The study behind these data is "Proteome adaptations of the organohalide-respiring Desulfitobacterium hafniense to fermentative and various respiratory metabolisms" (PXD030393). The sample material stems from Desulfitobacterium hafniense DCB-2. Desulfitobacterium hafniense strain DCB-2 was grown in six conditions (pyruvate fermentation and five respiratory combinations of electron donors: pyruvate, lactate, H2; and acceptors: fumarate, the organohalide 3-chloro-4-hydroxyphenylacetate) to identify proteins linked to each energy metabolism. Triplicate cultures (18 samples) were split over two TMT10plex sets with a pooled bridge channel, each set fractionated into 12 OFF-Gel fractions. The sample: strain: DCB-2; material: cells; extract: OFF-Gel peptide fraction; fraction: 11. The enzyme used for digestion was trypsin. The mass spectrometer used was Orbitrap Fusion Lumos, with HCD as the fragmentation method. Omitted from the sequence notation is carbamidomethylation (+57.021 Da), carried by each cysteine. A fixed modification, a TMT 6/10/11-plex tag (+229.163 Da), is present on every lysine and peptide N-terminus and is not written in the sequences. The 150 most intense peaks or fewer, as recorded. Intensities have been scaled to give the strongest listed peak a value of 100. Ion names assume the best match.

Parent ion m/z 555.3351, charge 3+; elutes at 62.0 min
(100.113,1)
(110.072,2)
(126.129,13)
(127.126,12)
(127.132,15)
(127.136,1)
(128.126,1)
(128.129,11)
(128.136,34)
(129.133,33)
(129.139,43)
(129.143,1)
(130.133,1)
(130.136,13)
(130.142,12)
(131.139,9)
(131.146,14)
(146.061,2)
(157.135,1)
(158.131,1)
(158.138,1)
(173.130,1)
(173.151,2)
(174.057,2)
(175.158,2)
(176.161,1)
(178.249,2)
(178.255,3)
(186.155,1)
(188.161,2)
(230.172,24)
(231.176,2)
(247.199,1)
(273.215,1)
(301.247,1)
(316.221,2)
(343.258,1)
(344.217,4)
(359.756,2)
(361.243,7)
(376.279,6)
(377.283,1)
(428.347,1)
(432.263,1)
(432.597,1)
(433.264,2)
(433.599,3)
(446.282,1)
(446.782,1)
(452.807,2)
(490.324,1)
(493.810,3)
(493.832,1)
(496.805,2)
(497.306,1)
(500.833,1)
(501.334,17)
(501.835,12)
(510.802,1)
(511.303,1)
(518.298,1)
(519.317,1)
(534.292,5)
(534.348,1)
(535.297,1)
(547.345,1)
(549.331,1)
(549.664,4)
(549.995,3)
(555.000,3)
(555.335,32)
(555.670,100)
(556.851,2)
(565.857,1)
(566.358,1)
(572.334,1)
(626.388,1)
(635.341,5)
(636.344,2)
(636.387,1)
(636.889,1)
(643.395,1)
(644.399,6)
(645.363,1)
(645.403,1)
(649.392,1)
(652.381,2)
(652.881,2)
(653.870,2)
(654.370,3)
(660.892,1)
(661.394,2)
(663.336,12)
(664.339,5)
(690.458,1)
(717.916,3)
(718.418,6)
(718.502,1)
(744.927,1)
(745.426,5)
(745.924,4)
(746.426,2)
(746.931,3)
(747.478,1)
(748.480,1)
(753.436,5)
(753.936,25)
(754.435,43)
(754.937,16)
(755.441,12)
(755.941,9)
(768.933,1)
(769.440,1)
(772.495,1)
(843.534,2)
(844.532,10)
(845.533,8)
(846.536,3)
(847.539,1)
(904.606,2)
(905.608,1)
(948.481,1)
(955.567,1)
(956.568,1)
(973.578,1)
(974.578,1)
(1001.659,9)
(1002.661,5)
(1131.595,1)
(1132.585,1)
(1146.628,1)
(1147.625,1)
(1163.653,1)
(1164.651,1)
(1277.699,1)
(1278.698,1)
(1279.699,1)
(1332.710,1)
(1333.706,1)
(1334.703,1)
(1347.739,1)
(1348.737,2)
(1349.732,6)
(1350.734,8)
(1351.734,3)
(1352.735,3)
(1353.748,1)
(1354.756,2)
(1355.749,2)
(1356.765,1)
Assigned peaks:
  376.279 y1 +K
  904.606 y5
  452.807 y5++
  1001.659 y6 +P
  501.334 y6++
  565.857 y7++ +E
  660.892 y8++ +W[Trp->Kynurenin]
  344.217 b1 +N
  534.292 b2 +W[Trp->Kynurenin]
  663.336 b3 +E
  652.381 y8-NH3++
  316.221 a1
  635.341 a3
  549.331 precursor-H2O+++
  549.664 precursor-NH3+++
  555.335 precursor+++
  626.388 int. PGGGK
  230.172 whole tag
  126.129 reporter ion
  127.126 reporter ion
  127.132 reporter ion
  127.136 reporter ion
  128.126 reporter ion
  128.129 reporter ion
  128.136 reporter ion
  129.133 reporter ion
  129.139 reporter ion
  129.143 reporter ion
  130.133 reporter ion
  130.136 reporter ion
  130.142 reporter ion
  131.139 reporter ion
  131.146 reporter ion
  231.176 whole tag isotope
  377.283 y1 isotope
  501.835 y6++ isotope
  535.297 b2 isotope
  549.995 precursor-NH3+++ isotope
  566.358 y7++ isotope
  636.344 a3 isotope
  652.881 y8-NH3++ isotope
  661.394 y8++ isotope
  664.339 b3 isotope
  905.608 y5 isotope
  1002.661 y6 isotope
Shortlist: {"NW[Trp->Kynurenin]EPGGGKK": "90%"}
PTMs: oxidation to kynurenine on W2
Formula: C66[13C]12H125N16[15N]3O20
Mass error: +10.4 ppm
Backbone bonds with an ion: 5 of 8
Stretches of unproven order: G5-K8